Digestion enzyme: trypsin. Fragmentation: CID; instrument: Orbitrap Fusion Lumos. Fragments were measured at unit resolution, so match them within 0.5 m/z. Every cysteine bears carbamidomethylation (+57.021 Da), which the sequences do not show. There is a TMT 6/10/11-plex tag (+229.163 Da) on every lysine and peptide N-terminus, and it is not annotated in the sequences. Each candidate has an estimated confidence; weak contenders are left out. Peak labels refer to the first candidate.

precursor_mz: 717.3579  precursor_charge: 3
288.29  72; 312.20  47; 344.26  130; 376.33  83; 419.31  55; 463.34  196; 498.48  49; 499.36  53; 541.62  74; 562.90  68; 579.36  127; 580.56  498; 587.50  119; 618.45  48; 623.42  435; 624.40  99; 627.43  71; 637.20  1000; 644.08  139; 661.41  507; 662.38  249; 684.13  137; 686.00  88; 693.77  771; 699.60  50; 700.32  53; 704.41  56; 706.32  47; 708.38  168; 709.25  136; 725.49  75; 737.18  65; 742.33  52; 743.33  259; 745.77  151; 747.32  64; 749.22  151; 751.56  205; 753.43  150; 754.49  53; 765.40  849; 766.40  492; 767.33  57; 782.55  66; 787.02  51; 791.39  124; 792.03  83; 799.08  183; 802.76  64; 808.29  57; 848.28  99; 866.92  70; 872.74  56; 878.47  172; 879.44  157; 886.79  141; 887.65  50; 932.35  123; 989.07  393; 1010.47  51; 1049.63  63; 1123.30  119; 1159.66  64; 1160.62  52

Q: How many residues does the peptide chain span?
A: It has 17 residues.

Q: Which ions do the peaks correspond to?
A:
y2 288.29
b1 344.26
y3 419.31
b3 498.48
y4 579.36
b9++ 580.56
b10++ 637.20
b4 661.41
b4 iso1 662.38
b11++ 693.77
y5 708.38
y13++ 745.77
y6-H2O 747.32
y6 765.40
y6 iso1 766.40
y7 878.47
b15++ 932.35
b9 1159.66

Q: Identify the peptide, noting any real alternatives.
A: NPGYPQSEGLLGECMIR
Assignment confidence: high, 99%

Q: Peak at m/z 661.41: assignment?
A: m/z 661.41 is labelled b4, which refers to the first 4 residues (NPGY), charge 1+.

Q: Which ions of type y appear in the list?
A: y2, y3, y4, y5, y6, y7 and y13.